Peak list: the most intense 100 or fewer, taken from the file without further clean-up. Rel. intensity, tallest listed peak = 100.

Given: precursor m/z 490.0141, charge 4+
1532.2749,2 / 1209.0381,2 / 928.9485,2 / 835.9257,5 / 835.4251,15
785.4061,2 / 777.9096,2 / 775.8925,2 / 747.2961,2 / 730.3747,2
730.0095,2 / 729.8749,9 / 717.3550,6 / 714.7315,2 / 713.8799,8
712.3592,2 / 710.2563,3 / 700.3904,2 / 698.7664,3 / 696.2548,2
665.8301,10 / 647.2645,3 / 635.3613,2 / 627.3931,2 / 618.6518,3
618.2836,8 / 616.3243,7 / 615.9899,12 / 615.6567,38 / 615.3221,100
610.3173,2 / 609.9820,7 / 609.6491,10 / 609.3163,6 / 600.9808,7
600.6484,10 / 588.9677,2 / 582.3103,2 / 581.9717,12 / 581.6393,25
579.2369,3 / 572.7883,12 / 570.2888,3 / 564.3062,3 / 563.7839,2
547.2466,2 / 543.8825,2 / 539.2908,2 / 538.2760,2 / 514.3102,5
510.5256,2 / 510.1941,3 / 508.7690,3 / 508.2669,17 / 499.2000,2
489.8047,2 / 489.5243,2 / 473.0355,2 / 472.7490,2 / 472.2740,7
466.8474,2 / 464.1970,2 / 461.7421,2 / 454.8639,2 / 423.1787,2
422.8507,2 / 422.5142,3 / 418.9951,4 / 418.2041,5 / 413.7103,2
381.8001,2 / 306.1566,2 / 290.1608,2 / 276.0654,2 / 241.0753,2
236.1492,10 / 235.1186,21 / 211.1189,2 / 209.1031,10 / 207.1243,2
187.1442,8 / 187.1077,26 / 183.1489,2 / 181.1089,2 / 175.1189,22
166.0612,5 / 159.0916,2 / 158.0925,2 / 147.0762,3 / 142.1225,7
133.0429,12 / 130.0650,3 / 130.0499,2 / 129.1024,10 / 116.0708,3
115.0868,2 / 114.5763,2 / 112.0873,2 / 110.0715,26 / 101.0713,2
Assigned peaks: 101.07 imm Q; 112.09 imm R-NH3; 158.09 y1-NH3; 159.09 imm W; 175.12 y1; 187.14 a2; 418.20 y3; 461.74 y15^4; 472.75 y8^2; 508.27 y9^2; 508.77 y9^2 13C; 514.31 int. TQRK; 547.25 y4; 563.78 y10-H2O^2; 572.79 y10^2; 581.64 y14^3; 581.97 y14^3 13C; 582.31 y14^3 13C2; 615.32 y15^3; 615.66 y15^3 13C; 615.99 y15^3 13C2; 616.32 y15^3 13C3; 618.28 y5; 627.39 b5; 665.83 y11^2; 717.36 y6; 729.87 y12^2; 730.37 y12^2 13C
Potential peptides:
  ITQRKWEAARVAEQDR, 99%
PTMs: none
Calculated monoisotopic mass: 1956.0290 Da
Backbone bonds with an ion: 12 of 15
Stretches of unproven order: Q3-R4, A9-R10, Q14-D15

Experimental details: The sample originates from Homo sapiens. Sample details: strain: EBV-transformed B-lymphoblastoid cell line; material: cells; medium: RPMI with 10% fetal calf serum; extract: HLA-DQ bound peptides, anti-DQ affinity purification and acid elution; method: nano-LC C18, Q Exactive data-dependent acquisition, positive mode. Method used for fragmentation: HCD.